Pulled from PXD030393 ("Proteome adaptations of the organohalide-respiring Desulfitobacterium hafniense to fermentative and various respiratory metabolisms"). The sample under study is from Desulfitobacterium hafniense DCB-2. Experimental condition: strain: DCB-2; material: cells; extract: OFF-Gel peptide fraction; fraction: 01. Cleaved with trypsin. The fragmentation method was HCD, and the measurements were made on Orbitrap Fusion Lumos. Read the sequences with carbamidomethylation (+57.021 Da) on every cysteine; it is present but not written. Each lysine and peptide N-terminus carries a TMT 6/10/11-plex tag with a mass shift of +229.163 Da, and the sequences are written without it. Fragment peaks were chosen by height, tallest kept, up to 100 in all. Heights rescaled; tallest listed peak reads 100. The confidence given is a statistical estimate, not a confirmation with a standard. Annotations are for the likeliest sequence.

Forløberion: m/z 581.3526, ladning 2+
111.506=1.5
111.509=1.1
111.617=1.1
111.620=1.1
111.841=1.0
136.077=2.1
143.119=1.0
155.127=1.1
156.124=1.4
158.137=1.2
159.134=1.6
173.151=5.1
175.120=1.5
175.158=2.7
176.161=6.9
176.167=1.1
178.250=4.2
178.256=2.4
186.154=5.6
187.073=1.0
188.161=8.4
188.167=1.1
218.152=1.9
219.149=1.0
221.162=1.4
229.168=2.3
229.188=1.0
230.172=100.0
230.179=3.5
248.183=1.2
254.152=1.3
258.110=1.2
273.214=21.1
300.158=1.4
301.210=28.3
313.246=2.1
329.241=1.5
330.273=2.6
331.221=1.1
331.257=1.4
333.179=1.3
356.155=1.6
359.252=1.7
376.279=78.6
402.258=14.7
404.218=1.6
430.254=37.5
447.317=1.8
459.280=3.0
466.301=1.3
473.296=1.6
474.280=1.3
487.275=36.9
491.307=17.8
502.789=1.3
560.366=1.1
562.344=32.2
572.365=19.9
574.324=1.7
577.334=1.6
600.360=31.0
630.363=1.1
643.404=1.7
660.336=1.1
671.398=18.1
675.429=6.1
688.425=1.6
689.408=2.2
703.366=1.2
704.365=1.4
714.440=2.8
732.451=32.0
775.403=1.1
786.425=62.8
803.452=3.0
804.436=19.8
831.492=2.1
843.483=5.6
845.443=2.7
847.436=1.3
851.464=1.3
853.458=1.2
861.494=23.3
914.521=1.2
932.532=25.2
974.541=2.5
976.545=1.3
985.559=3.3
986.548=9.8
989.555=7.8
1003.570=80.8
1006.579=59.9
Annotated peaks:
mz,ion
376.279,y1 +K
491.307,y2 +D
562.344,y3 +A
675.429,y4 +I
732.451,y5 +G
861.494,y6 +E
301.210,b1 +A
430.254,b2 +E
487.275,b3 +G
600.360,b4 +I
671.398,b5 +A
786.425,b6 +D
359.252,y1-NH3
473.296,y2-H2O
474.280,y2-NH3
714.440,y5-H2O
843.483,y6-H2O
273.214,a1
402.258,a2
459.280,a3
572.365,a4
643.404,a5
187.073,internal-EG
300.158,internal-EGI
230.172,tag ion
Likeliest peptide: AEGIADK (99%)
Mods: only the fixed ones | Elemental formula: C45[13C]8H90N10[15N]2O16 | Precursor mass error: +8.6 ppm | Intensity explained: 64% | Bonds covered: 6 of 6 | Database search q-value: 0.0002 | Precursor neutral mass: 1160.691 Da | Order not fixed by the main ion series: none